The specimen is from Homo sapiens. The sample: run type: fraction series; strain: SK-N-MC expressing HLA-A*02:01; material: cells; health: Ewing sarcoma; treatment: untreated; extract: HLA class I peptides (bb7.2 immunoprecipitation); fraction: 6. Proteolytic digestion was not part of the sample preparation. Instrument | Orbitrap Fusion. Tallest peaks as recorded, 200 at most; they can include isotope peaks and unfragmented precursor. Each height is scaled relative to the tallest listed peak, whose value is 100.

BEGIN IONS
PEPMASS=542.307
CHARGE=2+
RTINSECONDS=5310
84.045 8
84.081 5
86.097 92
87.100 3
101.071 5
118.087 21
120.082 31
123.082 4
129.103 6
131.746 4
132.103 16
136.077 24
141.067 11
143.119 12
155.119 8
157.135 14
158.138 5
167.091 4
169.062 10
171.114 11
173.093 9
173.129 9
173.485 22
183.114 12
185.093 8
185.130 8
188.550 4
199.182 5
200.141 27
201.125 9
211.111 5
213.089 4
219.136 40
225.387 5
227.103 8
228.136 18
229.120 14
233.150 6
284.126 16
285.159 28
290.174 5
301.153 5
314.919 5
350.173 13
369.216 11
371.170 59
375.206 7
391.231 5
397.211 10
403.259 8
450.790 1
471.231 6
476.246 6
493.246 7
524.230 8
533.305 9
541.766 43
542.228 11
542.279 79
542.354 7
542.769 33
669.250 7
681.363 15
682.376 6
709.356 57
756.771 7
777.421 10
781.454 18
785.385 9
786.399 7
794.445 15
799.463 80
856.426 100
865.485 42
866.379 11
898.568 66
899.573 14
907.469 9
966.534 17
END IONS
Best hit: ANVPEGLLATV
Conf.: 0.99
Elemental formula: C48H82N12O16
Bonds covered: 5 of 10
Observed mass: 1082.599 Da
Order not fixed by the main ion series: A1-V3, P4-L7
Explained peaks: 84.045: Imm-E-H2O; 86.097: Imm-L/I; 87.100: Imm-L/I 13C; 118.087: y1; 169.062: b2-NH3; 201.125: y2-H2O; 219.136: y2; 284.126: int PEG; 285.159: b3; 290.174: y3; 397.211: int PEGL; 403.259: y4; 493.246: b5-H2O; 533.305: precursor-H2O^2; 681.363: b7; 777.421: b8-NH3; 781.454: y8-H2O; 794.445: b8; 799.463: y8; 865.485: b9; 966.534: b10